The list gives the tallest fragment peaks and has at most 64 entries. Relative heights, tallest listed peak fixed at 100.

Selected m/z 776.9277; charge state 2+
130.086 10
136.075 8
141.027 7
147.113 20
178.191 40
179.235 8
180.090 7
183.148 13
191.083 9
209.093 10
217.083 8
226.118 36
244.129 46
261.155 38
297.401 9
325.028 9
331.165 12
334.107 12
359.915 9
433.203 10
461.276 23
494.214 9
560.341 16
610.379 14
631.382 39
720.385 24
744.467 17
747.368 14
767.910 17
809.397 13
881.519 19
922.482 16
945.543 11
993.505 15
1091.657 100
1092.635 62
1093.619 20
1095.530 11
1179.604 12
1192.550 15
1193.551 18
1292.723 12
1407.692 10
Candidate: MSDKPLHLAVSLNK (prob. 99%)
Mass error: -2.2 ppm; Explained intensity: 47%; Bond coverage: 9 of 13; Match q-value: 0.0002
What each peak is: 147.113 (y(1)) | 261.155 (y(2)) | 461.276 (y(4)) | 560.341 (y(5)) | 631.382 (y(6)) | 744.467 (y(7)) | 881.519 (y(8)) | 1091.657 (y(10)) | 610.379 (y(11)++) | 334.107 (b(3)) | 809.397 (b(7)) | 922.482 (b(8)) | 130.086 (y(1)-NH3) | 244.129 (y(2)-NH3) | 191.083 (a(2))

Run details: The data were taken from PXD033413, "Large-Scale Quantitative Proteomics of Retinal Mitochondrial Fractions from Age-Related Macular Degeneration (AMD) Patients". Taxon: Homo sapiens. Experimental condition: material: retinal pigment epithelium, organelle-enriched fraction; clinical group: no AMD (Minnesota Grading System stage 1). Proteolytic enzyme: trypsin. Tandem mass spectra were obtained on Orbitrap Fusion Lumos.